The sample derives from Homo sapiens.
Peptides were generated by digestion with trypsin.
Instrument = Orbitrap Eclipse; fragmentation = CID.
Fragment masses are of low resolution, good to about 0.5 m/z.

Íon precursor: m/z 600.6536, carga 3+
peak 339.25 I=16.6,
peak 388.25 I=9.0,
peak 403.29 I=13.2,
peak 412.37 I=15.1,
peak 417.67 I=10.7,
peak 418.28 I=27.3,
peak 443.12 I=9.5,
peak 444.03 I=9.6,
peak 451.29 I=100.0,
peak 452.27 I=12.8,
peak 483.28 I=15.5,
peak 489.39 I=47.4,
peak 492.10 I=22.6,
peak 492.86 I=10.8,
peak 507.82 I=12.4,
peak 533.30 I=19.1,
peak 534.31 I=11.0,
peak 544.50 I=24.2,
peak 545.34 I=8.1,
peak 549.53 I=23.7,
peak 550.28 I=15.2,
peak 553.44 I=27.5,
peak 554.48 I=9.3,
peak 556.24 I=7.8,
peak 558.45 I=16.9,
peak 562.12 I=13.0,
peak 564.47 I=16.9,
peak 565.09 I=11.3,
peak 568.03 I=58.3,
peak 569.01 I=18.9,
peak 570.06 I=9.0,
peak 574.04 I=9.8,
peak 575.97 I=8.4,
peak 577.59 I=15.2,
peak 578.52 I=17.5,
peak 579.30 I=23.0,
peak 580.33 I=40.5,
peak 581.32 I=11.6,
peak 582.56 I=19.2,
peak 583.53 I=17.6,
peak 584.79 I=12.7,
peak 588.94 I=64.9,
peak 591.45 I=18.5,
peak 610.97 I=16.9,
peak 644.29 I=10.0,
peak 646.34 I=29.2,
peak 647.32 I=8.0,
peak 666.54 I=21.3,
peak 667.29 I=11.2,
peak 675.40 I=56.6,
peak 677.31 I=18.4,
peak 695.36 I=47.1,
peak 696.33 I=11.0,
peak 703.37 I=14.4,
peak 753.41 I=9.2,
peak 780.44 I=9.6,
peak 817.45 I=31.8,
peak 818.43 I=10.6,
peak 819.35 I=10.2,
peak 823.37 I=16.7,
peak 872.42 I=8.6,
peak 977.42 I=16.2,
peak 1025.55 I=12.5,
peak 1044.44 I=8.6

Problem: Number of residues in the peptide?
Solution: 10 amino acid residues.

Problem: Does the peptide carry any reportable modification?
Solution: Affirmative: a TMTpro tag on the N-terminus, carbamidomethylation on C6 and a TMTpro tag on K10.

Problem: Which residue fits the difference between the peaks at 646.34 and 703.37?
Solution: The separation is 57.03, consistent with glycine (G) at residue mass 57.02.

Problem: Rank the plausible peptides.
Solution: [+304.2071]-IDLGNC[+57.0215]QDEK[+304.2071]
Match confidence: near certain
Runners-up: none found

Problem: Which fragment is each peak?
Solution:
* 412.37 = y4++
* 418.28 = b1+
* 451.29 = y1+
* 452.27 = y1+ isotope
* 489.39 = b6++
* 533.30 = b2+
* 549.53 = y6++
* 553.44 = b7++
* 580.33 = y2+
* 581.32 = y2+ isotope
* 610.97 = b8++
* 646.34 = b3+
* 647.32 = b3+ isotope
* 675.40 = b9++
* 677.31 = y3-H2O+
* 695.36 = y3+
* 696.33 = y3+ isotope
* 703.37 = b4+
* 817.45 = b5+
* 818.43 = b5+ isotope
* 823.37 = y4+
* 977.42 = b6+

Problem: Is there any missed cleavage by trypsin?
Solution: No.